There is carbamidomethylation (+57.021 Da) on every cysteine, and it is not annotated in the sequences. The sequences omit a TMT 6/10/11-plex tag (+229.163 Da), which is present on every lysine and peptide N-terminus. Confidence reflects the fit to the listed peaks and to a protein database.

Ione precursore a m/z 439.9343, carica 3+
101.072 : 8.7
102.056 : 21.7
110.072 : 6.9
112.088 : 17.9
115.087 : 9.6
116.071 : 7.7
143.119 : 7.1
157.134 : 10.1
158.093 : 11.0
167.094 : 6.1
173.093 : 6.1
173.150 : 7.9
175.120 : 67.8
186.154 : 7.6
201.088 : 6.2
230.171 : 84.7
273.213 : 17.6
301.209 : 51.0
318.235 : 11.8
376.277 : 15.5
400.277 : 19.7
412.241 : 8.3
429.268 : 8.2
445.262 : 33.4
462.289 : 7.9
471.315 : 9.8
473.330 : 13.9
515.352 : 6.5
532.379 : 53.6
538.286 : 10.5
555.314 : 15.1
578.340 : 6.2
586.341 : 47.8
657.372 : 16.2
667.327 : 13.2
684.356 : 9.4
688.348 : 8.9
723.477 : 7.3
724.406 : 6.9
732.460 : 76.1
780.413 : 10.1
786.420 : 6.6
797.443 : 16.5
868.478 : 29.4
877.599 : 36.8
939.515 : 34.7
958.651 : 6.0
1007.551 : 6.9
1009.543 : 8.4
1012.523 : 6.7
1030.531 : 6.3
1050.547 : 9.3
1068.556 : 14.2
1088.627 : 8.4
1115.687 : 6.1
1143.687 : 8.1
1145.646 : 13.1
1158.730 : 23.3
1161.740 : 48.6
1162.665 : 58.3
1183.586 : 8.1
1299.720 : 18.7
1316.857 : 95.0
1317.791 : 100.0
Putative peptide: AVADAEKR
Assignment confidence: 99%
Modified residues: only the fixed ones | Elemental formula: C51[13C]8H102N14[15N]2O17 | Calculated mass: 1316.7818 Da | Explained intensity: 45% | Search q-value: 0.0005 | Protein: C4-dicarboxylate ABC transporter substrate-binding protein (H16_A1508, Q0KBI1) | Residues: 252-259 | Residues whose order the peaks leave open: A5-E6
Fragment ions:
175.120 → y1
532.379 → y2
732.460 → y4
301.209 → b1
400.277 → b2
471.315 → b3
586.341 → b4
786.420 → b6
1143.687 → b7
158.093 → y1-NH3
515.352 → y2-NH3
273.213 → a1
1115.687 → a7
1317.791 → precursor
102.056 → imm E
112.088 → imm R-NH3
230.171 → tag ion

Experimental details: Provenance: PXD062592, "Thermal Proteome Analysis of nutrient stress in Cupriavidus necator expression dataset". Biological source: Cupriavidus necator H16. Proteolytic enzyme: trypsin. Measurements were performed with Q Exactive as the instrument. Fragments with a clear isotope pattern were recalculated as singly charged ions.